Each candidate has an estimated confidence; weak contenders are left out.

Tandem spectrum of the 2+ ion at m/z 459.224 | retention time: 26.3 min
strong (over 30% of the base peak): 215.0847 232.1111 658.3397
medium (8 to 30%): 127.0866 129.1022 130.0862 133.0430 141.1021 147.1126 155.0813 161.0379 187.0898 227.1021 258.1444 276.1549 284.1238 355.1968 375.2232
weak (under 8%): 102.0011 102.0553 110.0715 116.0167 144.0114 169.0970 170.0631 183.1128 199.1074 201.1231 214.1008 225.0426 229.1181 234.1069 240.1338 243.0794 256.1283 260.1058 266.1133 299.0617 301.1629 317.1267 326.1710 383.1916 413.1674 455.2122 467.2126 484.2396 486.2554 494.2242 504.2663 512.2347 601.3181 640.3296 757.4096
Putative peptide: C(+57.02)VGPEVEK
Match confidence: almost certain, 99%
PTMs: carbamidomethylation on C1
Formula: C38H64N10O14S
Monoisotopic mass: 916.4324 Da
Intensity explained: 73%
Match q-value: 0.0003
Termini: one end was not made by the enzyme
Order taken from the database: none
Fragment matches: y1+ = 147.1126; y2+ = 276.1549; y3+ = 375.2232; y4+ = 504.2663; y5+ = 601.3181; y5++ = 301.1629; y6+ = 658.3397; y7+ = 757.4096; b2+ = 260.1058; b3+ = 317.1267; y1-H2O+ = 129.1022; y1-NH3+ = 130.0862; y2-H2O+ = 258.1444; y4-H2O+ = 486.2554; y6-H2O+ = 640.3296; a1+ = 133.0430; a2+ = 232.1111; int(GP-CO) = 127.0866; int(GP) = 155.0813; int(PE-CO) = 199.1074; int(EV-CO) = 201.1231; int(PE) = 227.1021; int(EV) = 229.1181; int(GPE-H2O) = 266.1133; int(GPE) = 284.1238; int(PEV) = 326.1710; int(VGPE) = 383.1916; int(PEVE) = 455.2122; imm(E) = 102.0553

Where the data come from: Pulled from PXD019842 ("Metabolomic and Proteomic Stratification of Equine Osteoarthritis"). The biological source of the sample is Equus caballus. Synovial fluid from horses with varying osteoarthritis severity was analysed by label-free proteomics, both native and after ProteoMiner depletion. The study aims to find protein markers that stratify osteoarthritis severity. Experimental condition: material: synovial fluid; extract: ProteoMiner depleted. Proteins were subjected to digestion with trypsin. The instrument in this experiment was Q Exactive.